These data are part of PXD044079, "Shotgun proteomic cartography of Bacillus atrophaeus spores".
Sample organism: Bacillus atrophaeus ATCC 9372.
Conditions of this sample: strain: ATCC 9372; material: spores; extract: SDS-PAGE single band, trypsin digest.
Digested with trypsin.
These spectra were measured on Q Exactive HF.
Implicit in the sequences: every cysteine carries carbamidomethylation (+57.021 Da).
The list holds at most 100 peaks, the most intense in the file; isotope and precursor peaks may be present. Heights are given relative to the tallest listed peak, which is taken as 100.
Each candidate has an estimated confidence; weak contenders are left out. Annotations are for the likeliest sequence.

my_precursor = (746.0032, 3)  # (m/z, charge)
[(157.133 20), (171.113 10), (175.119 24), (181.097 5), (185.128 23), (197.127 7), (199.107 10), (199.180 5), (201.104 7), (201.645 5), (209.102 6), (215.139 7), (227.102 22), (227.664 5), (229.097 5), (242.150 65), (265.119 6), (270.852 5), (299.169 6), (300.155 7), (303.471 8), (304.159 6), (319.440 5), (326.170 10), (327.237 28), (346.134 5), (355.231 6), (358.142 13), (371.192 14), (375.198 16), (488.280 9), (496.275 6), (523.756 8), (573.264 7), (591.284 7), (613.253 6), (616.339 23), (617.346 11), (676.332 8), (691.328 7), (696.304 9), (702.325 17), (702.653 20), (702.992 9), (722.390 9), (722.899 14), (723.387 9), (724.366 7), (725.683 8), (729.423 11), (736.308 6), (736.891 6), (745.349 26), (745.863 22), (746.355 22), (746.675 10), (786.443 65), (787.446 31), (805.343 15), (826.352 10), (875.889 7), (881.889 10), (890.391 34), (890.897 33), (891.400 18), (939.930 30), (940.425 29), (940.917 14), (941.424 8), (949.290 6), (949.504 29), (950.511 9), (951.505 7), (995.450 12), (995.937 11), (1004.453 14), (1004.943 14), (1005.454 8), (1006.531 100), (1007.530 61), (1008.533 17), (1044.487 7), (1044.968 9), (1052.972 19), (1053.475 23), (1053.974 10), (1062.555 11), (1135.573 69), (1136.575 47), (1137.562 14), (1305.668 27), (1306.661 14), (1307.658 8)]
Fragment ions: none made
What it could be: no confident match
Neutral mass: 2234.988 Da